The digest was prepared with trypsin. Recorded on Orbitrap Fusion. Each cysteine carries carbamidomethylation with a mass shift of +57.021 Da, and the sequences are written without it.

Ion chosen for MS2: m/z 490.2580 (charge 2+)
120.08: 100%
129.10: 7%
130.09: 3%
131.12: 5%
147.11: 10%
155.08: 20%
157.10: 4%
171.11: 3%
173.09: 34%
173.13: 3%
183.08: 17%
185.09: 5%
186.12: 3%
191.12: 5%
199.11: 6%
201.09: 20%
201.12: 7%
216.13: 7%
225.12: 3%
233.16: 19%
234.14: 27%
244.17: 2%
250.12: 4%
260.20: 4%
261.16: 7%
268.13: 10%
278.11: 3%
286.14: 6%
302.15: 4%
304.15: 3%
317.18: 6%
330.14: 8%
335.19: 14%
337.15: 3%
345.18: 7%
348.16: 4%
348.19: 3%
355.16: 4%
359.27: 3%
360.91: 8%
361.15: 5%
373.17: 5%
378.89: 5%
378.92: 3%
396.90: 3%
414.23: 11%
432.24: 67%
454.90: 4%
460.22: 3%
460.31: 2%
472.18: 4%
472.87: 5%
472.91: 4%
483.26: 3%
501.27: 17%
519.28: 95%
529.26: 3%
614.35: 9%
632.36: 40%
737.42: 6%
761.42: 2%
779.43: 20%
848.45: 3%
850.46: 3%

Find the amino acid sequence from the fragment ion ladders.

The precursor ion at m/z 490.2580 carries charge 2+, so its neutral mass is 978.501 Da.

y series from the C-terminal end, starting value H2O + H+ (19.018):
y1 147.11: +128.09 = K
y2 234.14: +87.03 = S
y3 335.19: +101.05 = T
y4 432.24: +97.05 = P
y5 519.28: +87.04 = S
y6 632.36: +113.08 = L/I
y7 779.43: +147.07 = F
y8 850.46: +71.03 = A
Going from the last y ion to the whole peptide (MH+): 129.05 = E

b ladder from the N-terminus, baseline proton = 1.007:
b2 201.09: +200.08 = a mass that would fit A + E
b3 348.16: +147.07 = F

Result: EAFLSPTSK, 978.502 Da (calculated). The ladders do not distinguish L from I.

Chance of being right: 99%
Peak annotations: 120.08 [Imm-F]; 129.10 [y1-H2O+]; 130.09 [y1-NH3+]; 147.11 [y1+]; 157.10 [int. SP-CO]; 171.11 [int. PT-CO]; 173.09 [a2+]; 173.13 [int. LS-CO]; 183.08 [b2-H2O+]; 185.09 [int. SP]; 199.11 [int. PT]; 201.09 [b2+]; 201.12 [int. LS]; 216.13 [y2-H2O+]; 233.16 [int. FL-CO]; 234.14 [y2+]; 261.16 [int. FL]; 268.13 [int. SPT-H2O]; 286.14 [int. SPT]; 317.18 [y3-H2O+]; 330.14 [b3-H2O+]; 335.19 [y3+]; 348.16 [b3+]; 348.19 [int. FLS]; 373.17 [int. SPTS]; 414.23 [y4-H2O+]; 432.24 [y4+]; 501.27 [y5-H2O+]; 519.28 [y5+]; 614.35 [y6-H2O+]; 632.36 [y6+]; 761.42 [y7-H2O+]; 779.43 [y7+]; 850.46 [y8+]